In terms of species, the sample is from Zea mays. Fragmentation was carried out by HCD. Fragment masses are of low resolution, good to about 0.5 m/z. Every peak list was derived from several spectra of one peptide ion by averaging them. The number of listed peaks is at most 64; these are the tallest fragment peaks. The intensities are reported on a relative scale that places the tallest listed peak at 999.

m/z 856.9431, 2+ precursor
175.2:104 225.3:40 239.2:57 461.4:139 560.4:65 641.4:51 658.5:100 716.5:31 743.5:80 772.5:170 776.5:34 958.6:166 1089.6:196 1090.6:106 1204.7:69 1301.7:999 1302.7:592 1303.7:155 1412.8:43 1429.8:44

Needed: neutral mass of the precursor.
Using (m/z − 1.00728) × 2, the mass is 1711.872 Da.

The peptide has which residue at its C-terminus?
R, arginine.

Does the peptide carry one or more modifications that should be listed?
Modifications to report: none.

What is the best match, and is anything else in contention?
GILQPDMWNVVPSTR
Estimated confidence: 0.99

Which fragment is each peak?
175.2 → y(1)
658.5 → y(6)
772.5 → y(7)
958.6 → y(8)
1089.6 → y(9)
1204.7 → y(10)
1301.7 → y(11)
1429.8 → y(12)
641.4 → y(6)-NH3
1412.8 → y(12)-NH3
1090.6 → y(9) iso1
1302.7 → y(11) iso1

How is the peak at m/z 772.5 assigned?
For m/z 772.5, the assignment is y(7): the last 7 residues (NVVPSTR), charge 1+.

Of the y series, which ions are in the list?
y1, y6, y7, y8, y9, y10, y11 and y12.